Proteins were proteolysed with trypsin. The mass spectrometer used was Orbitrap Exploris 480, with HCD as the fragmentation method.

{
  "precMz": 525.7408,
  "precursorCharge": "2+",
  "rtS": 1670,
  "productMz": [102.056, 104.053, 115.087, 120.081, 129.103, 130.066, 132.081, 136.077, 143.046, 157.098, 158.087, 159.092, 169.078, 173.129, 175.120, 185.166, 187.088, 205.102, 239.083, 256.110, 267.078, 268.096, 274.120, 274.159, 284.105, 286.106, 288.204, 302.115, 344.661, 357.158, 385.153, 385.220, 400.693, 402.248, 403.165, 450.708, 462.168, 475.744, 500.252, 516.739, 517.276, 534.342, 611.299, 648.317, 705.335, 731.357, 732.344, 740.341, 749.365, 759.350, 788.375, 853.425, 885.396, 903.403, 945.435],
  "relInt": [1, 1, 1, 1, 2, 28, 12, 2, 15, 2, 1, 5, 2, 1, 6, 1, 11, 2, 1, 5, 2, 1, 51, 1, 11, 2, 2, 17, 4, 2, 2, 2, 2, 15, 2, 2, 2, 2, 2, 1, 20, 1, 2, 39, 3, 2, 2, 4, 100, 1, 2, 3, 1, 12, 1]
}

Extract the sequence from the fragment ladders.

Neutral precursor mass: 1049.467 Da, from m/z 525.7408 at charge 2+.

For the y series, read from the C-terminus and start from water plus a proton (19.018):
y1 175.120: +156.102 = R
y2 288.204: +113.084 = L/I
y3 402.248: +114.044 = N
y4 517.276: +115.028 = D
y5 648.317: +131.041 = M
y6 749.365: +101.048 = T
Step from the last y ion to MH+: 301.11 = tentatively D + W, order unknown

b series read N-terminus first; origin at a proton (1.007):
b2 302.115: +301.108 = tentatively D + W, order unknown
b3 403.165: +101.050 = T

That gives <301.108>TMDNLR; these steps do not settle the rest. I and L are not distinguished.

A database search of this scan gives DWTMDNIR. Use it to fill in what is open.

- DW: calculated 301.106, observed 301.108
Whole peptide: calculated 1049.460 Da, measured 1049.467.

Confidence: confident
Identified fragments: 104.05 immonium M | 159.09 immonium W | 175.12 y1 | 274.12 a2 | 284.11 b2-H2O | 288.20 y2 | 302.12 b2 | 385.15 b3-H2O | 385.22 y3-NH3 | 402.25 y3 | 403.17 b3 | 462.17 internal-TMDN | 500.25 y4-NH3 | 516.74 precursor-H2O 2+ | 517.28 y4 | 648.32 y5 | 731.36 y6-H2O | 732.34 y6-NH3 | 749.37 y6